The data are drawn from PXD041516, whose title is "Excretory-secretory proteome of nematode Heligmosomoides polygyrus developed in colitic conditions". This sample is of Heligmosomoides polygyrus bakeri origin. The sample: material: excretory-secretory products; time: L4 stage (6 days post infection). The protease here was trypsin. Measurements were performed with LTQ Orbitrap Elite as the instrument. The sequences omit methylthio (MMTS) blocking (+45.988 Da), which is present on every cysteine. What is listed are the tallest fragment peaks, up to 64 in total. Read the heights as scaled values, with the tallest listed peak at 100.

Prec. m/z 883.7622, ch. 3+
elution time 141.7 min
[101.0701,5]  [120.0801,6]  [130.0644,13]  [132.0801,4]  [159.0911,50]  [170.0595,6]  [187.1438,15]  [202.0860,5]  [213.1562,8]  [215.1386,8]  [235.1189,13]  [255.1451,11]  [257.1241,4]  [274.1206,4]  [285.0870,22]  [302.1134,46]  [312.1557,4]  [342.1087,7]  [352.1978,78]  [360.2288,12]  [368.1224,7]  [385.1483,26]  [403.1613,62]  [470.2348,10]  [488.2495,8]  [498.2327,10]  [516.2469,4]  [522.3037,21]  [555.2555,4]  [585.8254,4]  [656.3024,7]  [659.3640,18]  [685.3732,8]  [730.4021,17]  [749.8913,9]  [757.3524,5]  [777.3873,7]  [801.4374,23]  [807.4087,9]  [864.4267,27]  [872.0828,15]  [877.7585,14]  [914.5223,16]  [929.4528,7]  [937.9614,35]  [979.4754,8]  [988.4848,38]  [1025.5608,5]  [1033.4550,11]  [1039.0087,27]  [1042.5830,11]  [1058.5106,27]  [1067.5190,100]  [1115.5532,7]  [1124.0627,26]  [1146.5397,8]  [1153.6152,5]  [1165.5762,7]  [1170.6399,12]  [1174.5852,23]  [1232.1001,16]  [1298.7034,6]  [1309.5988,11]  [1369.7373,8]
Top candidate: WDTLGTTFNDEAQQQLAAHGLPHV, confident, 99%
Modifications: none
Mass error: +1.1 ppm
Matched intensity: 86%
Backbone bonds with an ion: 21 of 23
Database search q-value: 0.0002
Peptide ends: one end was not made by the enzyme
Residues the ladder does not order: G20-L21, H23-V24
Peak identities: y2 = 255.15, y3 = 352.20, y5 = 522.30, y6 = 659.36, y7 = 730.40, y8 = 801.44, y9 = 914.52, y10 = 1042.58, y11 = 1170.64, y11++ = 585.83, y12 = 1298.70, y13 = 1369.74, y13++ = 685.37, y14++ = 749.89, y15++ = 807.41, y16++ = 864.43, y17++ = 937.96, y18++ = 988.48, y19++ = 1039.01, y20++ = 1067.52, y21++ = 1124.06, y22++ = 1174.59, y23++ = 1232.10, b2 = 302.11, b3 = 403.16, b4 = 516.25, y10-NH3 = 1025.56, y11-NH3 = 1153.62, y17-NH3++ = 929.45, y18-H2O++ = 979.48, y20-H2O++ = 1058.51, y21-NH3++ = 1115.55, y22-H2O++ = 1165.58, b3-H2O = 385.15, b4-H2O = 498.23, b5-H2O = 555.26, b6-H2O = 656.30, b7-H2O = 757.35, a2 = 274.12, a4 = 488.25, precursor-H2O+++ = 877.76, internal TL-CO = 187.14, internal TL = 215.14, internal PH = 235.12, internal QQ = 257.12, imm. Q = 101.07, imm. F = 120.08, imm. W = 159.09